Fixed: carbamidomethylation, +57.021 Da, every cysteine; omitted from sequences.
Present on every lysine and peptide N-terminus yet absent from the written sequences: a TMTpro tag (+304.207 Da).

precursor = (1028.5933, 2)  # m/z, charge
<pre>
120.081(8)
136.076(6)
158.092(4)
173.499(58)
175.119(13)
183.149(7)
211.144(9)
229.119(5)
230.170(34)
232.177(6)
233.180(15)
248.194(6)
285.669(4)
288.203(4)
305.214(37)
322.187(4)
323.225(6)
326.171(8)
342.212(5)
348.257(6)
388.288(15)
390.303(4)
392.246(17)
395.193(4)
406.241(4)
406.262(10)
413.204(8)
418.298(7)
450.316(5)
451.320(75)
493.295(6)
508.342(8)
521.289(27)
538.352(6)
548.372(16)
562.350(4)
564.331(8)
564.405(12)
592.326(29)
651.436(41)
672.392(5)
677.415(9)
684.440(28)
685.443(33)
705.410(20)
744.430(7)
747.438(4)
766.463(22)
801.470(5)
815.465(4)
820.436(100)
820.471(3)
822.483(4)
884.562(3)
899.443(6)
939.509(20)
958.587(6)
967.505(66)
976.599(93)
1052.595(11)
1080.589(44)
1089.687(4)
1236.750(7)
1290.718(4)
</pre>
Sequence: SEALDFIPIDSLK
Match confidence: 0.99
Could also be: none
Mods: only the fixed ones
Calculated monoisotopic mass: 2055.1749 Da
Bond coverage: 11 of 12
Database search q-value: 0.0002
Order taken from the database: P8-I9
Identified fragments: 451.320 -> y1 +K, 564.405 -> y2 +L, 651.436 -> y3 +S, 766.463 -> y4 +D, 976.599 -> y6 +PI, 1089.687 -> y7 +I, 1236.750 -> y8 +F, 392.246 -> b1 +S, 521.289 -> b2 +E, 592.326 -> b3 +A, 705.410 -> b4 +L, 820.436 -> b5 +D, 967.505 -> b6 +F, 1080.589 -> b7 +I, 1290.718 -> b9 +PI, 958.587 -> y6-H2O, 493.295 -> a2, 564.331 -> a3, 677.415 -> a4, 939.509 -> a6, 1052.595 -> a7, 183.149 -> int(IP-CO), 211.144 -> int(IP), 229.119 -> int(LD), 326.171 -> int(PID), 413.204 -> int(PIDS), 120.081 -> imm. F, 305.214 -> tag ion

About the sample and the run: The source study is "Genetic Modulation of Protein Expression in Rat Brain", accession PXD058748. The biological source of the sample is Rattus norvegicus. Recorded for this sample: material: whole brain. Enzyme: trypsin. Which instrument and fragmentation? Orbitrap Fusion and HCD.